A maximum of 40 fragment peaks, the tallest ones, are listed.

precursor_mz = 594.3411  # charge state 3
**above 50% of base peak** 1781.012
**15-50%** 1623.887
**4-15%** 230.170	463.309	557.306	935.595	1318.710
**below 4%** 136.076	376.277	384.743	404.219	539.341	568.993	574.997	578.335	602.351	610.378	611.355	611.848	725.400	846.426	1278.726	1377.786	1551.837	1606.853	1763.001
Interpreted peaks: [(376.277, "y_1 +K(+229.16)"), (463.309, "y_2 +S"), (578.335, "y_3 +N(+0.98)"), (935.595, "y_4 +K(+229.16)"), (1278.726, "y_7 +VED"), (404.219, "b_1 +(+229.16)-C(+71.04)"), (602.351, "b_3 +VV"), (846.426, "b_5 +ED"), (1318.710, "b_7 +K(+229.16)N(+0.98)"), (1781.012, "precursor"), (230.170, "whole tag")]
Assignment: (+229.16)-C(+71.04)VVEDK(+229.16)N(+0.98)SK(+229.16)
Certainty: 99%
Error: +0.3 ppm
Backbone bonds with an ion: 7 of 8
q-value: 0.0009
From protein: Limbic system-associated membrane protein (Lsamp, Q8BLK3)
Location: 53-61
Observed mass: 1780.001 Da
Order not shown by the fragments: E4-D5

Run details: The origin of the sample is Mus musculus. The sample: material: brain myelin; mixed conditions: wild type and FA2H knockout at 6, 13 and 17 months. Proteolytic enzyme: trypsin. Instrument | LTQ Orbitrap Velos. Fragments with a clear isotope pattern were recalculated as singly charged ions.